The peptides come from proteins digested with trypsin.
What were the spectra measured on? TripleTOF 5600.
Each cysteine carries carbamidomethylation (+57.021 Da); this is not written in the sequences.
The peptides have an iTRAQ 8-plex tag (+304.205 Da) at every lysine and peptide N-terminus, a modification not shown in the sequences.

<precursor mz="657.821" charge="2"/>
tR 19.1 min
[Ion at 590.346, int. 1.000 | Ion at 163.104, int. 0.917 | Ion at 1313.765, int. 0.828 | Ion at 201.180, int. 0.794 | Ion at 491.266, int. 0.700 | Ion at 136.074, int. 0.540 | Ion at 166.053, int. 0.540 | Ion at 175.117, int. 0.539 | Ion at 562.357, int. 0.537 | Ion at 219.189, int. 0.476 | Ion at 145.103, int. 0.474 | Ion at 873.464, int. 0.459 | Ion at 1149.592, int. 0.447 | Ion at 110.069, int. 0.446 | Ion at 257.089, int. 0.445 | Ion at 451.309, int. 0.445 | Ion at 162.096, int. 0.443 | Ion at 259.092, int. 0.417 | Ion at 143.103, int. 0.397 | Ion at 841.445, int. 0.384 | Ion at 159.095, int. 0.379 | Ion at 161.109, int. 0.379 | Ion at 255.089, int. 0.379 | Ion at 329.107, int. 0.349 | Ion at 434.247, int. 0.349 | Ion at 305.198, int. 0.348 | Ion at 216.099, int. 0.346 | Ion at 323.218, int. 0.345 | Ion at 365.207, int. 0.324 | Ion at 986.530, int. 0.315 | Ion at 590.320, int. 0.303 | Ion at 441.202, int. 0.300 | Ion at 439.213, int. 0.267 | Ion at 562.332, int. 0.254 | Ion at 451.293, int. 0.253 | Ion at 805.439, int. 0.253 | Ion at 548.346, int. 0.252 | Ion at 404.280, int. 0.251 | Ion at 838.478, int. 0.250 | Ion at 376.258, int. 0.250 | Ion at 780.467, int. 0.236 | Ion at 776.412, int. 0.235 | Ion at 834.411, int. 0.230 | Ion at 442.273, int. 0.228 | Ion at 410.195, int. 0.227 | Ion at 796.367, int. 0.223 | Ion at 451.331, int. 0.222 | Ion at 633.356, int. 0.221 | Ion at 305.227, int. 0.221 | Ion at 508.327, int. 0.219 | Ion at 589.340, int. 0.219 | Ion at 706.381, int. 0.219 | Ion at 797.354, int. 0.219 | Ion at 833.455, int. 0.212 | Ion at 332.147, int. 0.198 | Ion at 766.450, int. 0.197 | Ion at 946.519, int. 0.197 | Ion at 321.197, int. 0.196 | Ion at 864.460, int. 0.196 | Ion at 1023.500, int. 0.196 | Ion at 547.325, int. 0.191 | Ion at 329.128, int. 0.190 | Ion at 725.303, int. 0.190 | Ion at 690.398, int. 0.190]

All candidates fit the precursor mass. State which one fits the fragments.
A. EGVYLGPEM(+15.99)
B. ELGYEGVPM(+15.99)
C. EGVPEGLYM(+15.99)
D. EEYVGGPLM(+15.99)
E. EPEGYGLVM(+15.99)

Option C, EGVPEGLYM(+15.99).

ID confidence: 99%
Peak assignments: b3+ 590.35, b2+ 491.27, Imm-Y 136.07, y1+ 166.05, a3+ 562.36, b6+ 873.46, b8+ 1149.59, y2+ 329.11, b1+ 434.25, b7+ 986.53, y6+ 725.30